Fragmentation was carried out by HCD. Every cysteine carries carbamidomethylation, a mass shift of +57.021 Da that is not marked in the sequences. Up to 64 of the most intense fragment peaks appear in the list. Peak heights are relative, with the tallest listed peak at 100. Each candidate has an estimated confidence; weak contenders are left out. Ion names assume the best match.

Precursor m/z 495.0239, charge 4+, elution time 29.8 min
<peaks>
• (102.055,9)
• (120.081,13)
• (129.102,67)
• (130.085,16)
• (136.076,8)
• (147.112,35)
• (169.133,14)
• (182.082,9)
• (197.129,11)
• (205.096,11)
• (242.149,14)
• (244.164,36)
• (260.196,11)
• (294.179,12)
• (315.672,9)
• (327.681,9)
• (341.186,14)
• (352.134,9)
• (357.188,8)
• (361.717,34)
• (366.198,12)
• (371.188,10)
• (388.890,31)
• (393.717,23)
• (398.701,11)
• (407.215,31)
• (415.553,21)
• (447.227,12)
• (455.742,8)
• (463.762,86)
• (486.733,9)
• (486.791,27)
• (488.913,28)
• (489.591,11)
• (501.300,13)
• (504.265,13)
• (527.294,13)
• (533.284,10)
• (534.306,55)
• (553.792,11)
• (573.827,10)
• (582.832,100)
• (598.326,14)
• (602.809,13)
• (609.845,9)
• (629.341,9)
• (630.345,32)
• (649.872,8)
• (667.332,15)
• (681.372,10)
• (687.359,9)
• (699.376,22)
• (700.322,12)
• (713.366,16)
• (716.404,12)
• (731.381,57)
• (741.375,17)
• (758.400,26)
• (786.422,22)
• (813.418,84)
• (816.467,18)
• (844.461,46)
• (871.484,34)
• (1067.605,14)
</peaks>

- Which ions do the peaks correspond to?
  102.055 -> imm(E), 129.102 -> y1-H2O, 130.085 -> y1-NH3, 147.112 -> y1, 169.133 -> int. PV-CO, 197.129 -> int. PV, 242.149 -> b2, 244.164 -> y2, 294.179 -> int. PPV, 315.672 -> y5++, 341.186 -> b6-H2O++, 357.188 -> int. REA, 371.188 -> y6-NH3++, 388.890 -> y10+++, 398.701 -> b7-NH3++, 407.215 -> b7++, 447.227 -> b8-NH3++, 455.742 -> b8++, 501.300 -> y4, 504.265 -> b9++, 527.294 -> b4, 534.306 -> y9++, 573.827 -> y10-H2O++, 582.832 -> y10++, 598.326 -> b5, 630.345 -> y5, 681.372 -> b6-H2O, 699.376 -> b6, 741.375 -> y6-NH3, 758.400 -> y6, 813.418 -> b7, 871.484 -> y7, 1067.605 -> y9

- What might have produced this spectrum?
  1) LQREATNPPVIQEEKPK, probability 99%

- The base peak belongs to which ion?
  The ion at m/z 582.832 is y10++, corresponding to the last 10 residues (PPVIQEEKPK), charge 2+.

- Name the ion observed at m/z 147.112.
  Ion y1 is the peak at m/z 147.112: the last residue (K), charge 1+.

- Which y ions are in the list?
  y1, y2, y4, y5, y6, y7, y9 and y10.

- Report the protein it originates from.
  Protein disulfide-isomerase A3 (PDIA3, P30101), residues 480 to 496.